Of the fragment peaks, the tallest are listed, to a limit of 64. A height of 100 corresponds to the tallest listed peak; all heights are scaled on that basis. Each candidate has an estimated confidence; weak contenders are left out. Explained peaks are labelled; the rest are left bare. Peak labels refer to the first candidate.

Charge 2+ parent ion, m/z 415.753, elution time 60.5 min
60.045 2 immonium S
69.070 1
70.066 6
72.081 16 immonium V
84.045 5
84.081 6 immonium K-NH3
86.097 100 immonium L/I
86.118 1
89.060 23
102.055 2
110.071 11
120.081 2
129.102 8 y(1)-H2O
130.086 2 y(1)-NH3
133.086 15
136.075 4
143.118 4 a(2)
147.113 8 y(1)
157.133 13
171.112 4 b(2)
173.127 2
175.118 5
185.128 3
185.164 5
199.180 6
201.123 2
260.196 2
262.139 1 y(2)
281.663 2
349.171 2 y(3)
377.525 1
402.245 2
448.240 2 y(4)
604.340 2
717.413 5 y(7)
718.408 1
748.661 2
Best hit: IGIVVSDK - very strong, 99%
PTMs: none | Formula: C37H67N9O12 | Cleavages seen: 6 of 7 | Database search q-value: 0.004 | Observed mass: 829.491 Da | Residues whose order the peaks leave open: I3-V4

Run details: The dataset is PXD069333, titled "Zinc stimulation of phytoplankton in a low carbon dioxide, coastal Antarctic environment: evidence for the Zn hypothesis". Recorded for this sample: organism: marine phytoplankton community (marine metagenome); material: seawater particulate biomass on GFF filter; setting: coastal Antarctic surface ocean, shipboard incubation; treatment: iron + zinc. Proteins were proteolysed with trypsin. Instrument used: Orbitrap Fusion.